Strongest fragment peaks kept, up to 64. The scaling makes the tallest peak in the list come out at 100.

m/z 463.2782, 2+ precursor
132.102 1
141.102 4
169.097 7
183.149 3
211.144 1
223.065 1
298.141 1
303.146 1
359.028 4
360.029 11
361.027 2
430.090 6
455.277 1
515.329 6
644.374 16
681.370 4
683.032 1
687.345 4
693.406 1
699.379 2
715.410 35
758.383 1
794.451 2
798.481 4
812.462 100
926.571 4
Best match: IPAEGRVAL
P(correct): 80%
Next best: LPAGRPTTL [10%]
Fragment annotation (first sequence): 132.102 y1 | 141.102 int(PA-28) | 169.097 int(PA) | 183.149 a2 | 211.144 b2 | 298.141 int(PAE) | 515.329 y5 | 644.374 y6 | 715.410 y7 | 794.451 b8 | 812.462 y8

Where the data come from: Species of origin: Homo sapiens. Sample details: strain: C1R.B*07:02; material: B-lymphoblastoid cells; genotype: transfected with HLA-B*07:02; treatment: uninfected; extract: HLA class I peptides immunopurified with W6/32 antibody; fraction: pool 4. No protease digestion was performed before the peptides were measured. Measurements were performed with Q Exactive as the instrument.